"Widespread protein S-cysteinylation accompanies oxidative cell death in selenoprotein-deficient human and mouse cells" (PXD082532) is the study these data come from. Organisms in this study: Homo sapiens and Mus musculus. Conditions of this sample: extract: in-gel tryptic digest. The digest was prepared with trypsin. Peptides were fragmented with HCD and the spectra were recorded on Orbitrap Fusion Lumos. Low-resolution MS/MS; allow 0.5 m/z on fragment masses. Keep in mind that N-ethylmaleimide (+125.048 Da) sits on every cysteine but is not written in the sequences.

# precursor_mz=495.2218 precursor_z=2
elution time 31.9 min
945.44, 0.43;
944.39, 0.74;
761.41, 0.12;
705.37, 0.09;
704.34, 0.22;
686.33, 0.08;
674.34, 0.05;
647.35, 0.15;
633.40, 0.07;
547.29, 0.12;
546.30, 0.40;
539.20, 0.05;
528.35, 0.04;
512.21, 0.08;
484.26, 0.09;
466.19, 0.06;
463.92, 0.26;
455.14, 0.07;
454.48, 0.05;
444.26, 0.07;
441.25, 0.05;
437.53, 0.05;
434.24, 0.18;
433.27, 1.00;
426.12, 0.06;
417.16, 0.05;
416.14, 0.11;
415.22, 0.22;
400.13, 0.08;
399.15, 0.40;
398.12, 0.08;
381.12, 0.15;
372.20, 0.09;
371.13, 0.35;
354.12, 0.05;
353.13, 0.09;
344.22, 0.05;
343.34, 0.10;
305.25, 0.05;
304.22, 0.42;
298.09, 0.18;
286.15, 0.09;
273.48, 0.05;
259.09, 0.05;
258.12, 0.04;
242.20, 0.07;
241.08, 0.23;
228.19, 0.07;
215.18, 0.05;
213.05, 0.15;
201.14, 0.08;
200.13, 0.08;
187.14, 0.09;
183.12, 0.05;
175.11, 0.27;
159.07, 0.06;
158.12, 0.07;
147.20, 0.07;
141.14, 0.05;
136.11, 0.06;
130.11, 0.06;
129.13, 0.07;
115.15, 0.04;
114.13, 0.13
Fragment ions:
433.27 y3
304.22 y2
546.30 y4
175.11 y1
415.22 y3-H2O
704.34 y6
434.24 y3 iso1
647.35 y5
381.12 y7++
761.41 y7
547.29 y4 iso1
705.37 y6 iso1
286.15 b2 or y2-H2O
444.26 b4
158.12 y1-NH3
426.12 b4-H2O
539.20 b5-H2O
258.12 a2
528.35 y4-H2O
Likeliest peptide: CGGTLEER 99%
Modified residues: only the fixed ones
Chemical formula: C39H64N12O16S
Monoisotopic mass: 988.4284 Da
Backbone bonds with an ion: 7 of 7
Precursor neutral mass: 988.429 Da